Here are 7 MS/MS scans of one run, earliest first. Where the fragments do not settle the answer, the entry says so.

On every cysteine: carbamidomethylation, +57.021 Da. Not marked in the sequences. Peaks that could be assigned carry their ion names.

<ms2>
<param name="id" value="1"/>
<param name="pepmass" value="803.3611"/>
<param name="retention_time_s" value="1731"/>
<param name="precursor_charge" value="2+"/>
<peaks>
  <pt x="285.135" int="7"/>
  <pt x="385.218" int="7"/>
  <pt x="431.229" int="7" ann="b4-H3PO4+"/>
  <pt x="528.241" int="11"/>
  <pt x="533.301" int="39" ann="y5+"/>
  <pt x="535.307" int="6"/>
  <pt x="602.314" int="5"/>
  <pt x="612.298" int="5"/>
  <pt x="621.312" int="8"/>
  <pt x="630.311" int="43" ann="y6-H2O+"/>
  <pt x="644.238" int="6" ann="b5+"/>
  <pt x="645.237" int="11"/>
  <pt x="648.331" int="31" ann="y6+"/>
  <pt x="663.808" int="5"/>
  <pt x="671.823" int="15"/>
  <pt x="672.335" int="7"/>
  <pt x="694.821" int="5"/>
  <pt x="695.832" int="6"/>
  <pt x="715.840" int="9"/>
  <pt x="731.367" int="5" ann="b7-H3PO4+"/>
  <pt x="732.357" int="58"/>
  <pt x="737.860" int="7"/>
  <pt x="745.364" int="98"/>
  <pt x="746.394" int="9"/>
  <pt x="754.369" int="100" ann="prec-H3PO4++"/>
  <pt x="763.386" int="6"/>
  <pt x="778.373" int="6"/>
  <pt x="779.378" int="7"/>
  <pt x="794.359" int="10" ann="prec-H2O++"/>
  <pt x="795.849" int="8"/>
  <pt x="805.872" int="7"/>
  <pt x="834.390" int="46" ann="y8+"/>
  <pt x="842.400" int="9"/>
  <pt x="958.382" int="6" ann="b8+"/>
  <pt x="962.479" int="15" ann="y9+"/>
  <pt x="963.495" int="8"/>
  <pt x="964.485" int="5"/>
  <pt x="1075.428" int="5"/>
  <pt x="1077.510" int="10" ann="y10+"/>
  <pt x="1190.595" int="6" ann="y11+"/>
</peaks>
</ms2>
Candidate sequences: {"FT[Phospho]SLDKGEN[Deamidated]GTLSR": "more likely than not, 75%", "another sequence or form": "less likely, 25%"}

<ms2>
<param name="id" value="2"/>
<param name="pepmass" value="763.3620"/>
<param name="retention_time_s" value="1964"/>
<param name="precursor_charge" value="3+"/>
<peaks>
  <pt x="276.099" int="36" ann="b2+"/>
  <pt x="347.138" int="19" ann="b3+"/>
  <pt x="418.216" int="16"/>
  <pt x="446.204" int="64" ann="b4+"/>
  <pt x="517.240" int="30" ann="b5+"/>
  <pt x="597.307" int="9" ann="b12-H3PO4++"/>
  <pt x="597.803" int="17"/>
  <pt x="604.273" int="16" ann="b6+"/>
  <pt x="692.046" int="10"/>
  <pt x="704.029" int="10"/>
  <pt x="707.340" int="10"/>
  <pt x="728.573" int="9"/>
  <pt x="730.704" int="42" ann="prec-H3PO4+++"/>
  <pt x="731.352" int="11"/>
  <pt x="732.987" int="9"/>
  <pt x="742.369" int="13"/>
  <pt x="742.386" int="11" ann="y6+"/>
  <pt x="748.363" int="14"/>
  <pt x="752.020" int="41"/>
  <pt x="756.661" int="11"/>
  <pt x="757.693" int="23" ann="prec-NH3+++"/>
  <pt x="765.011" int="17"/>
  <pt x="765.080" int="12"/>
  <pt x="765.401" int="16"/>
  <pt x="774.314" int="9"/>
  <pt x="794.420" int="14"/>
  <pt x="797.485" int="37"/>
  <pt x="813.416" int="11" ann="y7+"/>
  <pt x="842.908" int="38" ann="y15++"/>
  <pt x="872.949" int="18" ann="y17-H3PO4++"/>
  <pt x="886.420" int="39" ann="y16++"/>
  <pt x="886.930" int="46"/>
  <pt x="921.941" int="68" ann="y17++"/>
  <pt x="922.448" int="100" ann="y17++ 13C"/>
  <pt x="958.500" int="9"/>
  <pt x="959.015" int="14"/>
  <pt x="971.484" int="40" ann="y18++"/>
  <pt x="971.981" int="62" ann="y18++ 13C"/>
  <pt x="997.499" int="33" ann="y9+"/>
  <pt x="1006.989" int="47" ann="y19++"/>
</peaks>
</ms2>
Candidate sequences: {"M[Oxidation]QAVASPVRPAS[Phospho]PSAPLQDNR": "highly likely, 90%"}
Elemental formula: C92H155N30O34PS
Taxon: Homo sapiens

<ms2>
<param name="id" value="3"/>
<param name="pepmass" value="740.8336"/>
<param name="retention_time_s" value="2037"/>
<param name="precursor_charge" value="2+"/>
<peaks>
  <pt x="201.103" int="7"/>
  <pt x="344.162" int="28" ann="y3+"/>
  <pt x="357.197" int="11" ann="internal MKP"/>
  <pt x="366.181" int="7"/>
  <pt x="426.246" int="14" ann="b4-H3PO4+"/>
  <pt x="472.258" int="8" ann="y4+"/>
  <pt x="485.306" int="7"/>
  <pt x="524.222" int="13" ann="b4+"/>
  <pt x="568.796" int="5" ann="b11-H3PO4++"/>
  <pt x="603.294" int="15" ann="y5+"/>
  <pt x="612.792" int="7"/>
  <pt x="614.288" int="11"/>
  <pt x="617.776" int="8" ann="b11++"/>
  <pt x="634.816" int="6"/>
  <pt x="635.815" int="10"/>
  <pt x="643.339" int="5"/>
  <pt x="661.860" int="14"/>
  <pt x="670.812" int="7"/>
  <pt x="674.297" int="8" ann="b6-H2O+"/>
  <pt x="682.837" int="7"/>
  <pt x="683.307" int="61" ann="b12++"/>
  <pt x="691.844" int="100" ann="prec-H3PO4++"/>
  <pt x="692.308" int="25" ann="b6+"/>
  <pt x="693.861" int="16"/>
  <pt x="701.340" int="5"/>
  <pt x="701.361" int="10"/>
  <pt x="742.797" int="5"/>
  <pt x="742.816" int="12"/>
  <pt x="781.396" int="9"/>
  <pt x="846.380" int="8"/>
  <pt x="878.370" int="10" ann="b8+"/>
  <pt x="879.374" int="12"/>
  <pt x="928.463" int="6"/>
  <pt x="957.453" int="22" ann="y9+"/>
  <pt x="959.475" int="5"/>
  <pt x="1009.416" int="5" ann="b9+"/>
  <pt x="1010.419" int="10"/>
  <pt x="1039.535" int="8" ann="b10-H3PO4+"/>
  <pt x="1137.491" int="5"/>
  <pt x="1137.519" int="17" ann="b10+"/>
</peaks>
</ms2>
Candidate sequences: {"SRLS[Phospho]PAGEMKPMP": "highly likely, 95%", "S[Phospho]RLSPAGEMKPMP": "less likely, 5%"}
Positional isomers that this scan does not fully resolve.
Elemental formula: C59H102N17O21PS2
Taxon: Homo sapiens

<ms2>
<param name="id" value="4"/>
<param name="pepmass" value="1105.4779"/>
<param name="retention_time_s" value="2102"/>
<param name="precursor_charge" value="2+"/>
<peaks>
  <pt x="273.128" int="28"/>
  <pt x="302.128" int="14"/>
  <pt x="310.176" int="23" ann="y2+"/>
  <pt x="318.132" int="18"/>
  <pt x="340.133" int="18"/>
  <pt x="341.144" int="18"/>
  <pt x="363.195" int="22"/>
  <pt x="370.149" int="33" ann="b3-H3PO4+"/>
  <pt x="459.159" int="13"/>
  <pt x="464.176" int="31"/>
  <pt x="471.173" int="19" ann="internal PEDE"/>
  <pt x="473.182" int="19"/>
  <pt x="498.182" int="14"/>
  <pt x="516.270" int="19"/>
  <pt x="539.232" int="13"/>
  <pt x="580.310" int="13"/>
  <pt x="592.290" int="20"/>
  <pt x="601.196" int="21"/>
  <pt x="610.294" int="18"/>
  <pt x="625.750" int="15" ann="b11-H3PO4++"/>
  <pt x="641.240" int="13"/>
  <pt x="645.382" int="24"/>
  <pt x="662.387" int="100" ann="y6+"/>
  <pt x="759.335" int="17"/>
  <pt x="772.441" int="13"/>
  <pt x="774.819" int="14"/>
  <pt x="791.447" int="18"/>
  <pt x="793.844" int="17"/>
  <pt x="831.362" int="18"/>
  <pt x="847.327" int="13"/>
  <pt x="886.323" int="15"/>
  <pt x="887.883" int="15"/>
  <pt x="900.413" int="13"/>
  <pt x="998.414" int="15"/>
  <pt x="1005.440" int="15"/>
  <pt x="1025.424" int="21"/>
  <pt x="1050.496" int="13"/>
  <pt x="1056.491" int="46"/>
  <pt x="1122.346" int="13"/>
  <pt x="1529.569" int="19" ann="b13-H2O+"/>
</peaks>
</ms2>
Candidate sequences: {"HYS[Phospho]PEDEPSPEAQPIAAYK at M+1": "less likely, 35%", "HYSPEDEPS[Phospho]PEAQPIAAYK at M+1": "less likely, 10%", "another sequence or form": "about even, 55%"}
Positional isomers that this scan does not fully resolve.

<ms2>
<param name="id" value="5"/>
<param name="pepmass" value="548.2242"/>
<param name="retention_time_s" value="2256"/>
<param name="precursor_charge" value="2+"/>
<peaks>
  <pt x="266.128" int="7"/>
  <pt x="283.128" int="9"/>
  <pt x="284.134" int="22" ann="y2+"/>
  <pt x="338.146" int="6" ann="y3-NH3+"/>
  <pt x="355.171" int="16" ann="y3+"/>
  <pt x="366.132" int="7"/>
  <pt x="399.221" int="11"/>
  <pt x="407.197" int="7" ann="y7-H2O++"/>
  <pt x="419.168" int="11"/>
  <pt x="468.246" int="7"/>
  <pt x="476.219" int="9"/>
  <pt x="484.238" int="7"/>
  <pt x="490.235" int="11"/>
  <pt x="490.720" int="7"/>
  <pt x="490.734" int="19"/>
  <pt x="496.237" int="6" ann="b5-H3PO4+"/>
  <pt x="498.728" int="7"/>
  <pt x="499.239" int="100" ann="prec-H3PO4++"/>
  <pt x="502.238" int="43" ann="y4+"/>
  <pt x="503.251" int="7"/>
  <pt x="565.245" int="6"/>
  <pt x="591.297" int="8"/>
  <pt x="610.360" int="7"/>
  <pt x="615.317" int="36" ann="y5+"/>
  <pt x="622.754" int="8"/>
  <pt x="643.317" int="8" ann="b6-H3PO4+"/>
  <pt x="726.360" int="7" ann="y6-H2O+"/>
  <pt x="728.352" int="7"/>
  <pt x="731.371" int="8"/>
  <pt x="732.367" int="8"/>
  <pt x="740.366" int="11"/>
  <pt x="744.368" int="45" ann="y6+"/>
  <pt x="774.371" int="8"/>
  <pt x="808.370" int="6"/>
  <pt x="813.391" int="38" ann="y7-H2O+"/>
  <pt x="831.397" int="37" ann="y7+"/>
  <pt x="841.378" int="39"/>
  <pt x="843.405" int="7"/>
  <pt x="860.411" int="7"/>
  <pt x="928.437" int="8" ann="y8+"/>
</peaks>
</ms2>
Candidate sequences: {"S[Phospho]PSELFAQH": "almost certain, 98%"}
Elemental formula: C45H67N12O18P
Taxon: Homo sapiens

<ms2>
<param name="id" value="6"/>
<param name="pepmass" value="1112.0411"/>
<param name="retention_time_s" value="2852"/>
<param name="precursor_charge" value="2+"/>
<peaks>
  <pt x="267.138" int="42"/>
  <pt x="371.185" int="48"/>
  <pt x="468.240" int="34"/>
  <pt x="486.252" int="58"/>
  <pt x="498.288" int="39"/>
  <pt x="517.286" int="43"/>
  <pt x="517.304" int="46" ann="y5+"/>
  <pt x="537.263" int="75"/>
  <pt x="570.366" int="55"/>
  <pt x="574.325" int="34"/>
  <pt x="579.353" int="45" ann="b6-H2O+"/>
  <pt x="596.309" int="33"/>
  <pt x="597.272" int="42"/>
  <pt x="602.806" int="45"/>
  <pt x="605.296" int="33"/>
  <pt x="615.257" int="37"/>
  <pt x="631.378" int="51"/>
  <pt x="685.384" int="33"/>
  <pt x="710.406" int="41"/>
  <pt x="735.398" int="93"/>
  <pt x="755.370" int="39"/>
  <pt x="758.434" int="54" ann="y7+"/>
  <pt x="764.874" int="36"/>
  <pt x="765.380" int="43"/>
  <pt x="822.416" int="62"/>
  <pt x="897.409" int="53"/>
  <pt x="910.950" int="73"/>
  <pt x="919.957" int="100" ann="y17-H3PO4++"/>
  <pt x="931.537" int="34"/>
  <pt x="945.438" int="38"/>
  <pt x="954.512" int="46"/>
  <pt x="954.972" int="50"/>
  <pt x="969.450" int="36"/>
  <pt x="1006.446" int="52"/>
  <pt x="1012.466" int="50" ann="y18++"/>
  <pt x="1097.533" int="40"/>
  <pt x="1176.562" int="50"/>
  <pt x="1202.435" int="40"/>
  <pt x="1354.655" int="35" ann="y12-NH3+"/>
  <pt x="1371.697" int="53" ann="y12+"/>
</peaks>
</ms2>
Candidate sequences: {"VVSPTISS[Phospho]PVCQEQLIEAGK at M+1": "less likely, 25%", "VVSPT[Phospho]ISSPVCQEQLIEAGK at M+1": "less likely, 20%", "VVSPTIS[Phospho]SPVCQEQLIEAGK at M+1": "less likely, 10%", "VVS[Phospho]PTISSPVCQEQLIEAGK at M+1": "less likely, 5%", "another sequence or form": "about even, 40%"}
Positional isomers that this scan does not fully resolve.

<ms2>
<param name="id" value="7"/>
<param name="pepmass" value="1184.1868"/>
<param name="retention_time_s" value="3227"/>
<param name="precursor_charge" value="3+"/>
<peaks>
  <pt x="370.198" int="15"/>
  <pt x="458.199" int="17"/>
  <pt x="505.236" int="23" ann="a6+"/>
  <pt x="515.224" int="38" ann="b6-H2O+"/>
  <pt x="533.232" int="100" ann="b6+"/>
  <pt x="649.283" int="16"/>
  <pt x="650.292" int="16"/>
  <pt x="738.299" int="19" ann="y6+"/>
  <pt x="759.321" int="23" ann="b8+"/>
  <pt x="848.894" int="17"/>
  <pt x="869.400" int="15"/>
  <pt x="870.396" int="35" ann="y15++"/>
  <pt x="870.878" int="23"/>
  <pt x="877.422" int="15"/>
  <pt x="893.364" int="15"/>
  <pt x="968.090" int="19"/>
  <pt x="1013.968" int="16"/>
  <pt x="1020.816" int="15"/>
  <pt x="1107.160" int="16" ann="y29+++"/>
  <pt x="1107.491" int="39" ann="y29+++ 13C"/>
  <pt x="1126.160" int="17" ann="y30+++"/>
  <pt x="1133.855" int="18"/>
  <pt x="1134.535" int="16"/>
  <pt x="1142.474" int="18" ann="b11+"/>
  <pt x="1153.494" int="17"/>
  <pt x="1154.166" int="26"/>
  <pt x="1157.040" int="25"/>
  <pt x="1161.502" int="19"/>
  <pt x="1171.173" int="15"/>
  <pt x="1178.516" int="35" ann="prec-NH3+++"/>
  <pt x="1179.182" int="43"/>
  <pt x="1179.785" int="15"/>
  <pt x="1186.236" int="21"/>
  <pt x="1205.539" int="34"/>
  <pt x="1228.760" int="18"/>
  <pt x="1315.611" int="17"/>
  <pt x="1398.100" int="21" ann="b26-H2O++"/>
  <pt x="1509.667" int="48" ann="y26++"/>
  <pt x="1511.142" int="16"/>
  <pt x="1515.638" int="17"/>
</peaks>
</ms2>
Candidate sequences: {"SSGPGFPEYGYPADTVWPAM[Oxidation]EQVSSRPTS[Phospho]PEK": "about even, 50%", "SSGPGFPEYGYPADTVWPAM[Oxidation]EQVSSRPT[Phospho]SPEK": "less likely, 5%", "another sequence or form": "about even, 45%"}
Positional isomers that this scan does not fully resolve.

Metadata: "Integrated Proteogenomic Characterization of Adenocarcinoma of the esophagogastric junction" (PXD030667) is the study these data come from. The material is from Homo sapiens. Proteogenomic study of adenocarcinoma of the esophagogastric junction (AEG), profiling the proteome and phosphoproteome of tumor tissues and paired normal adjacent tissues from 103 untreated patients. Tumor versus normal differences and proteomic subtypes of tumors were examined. enzyme=trypsin. Instrument of acquisition: autoflex.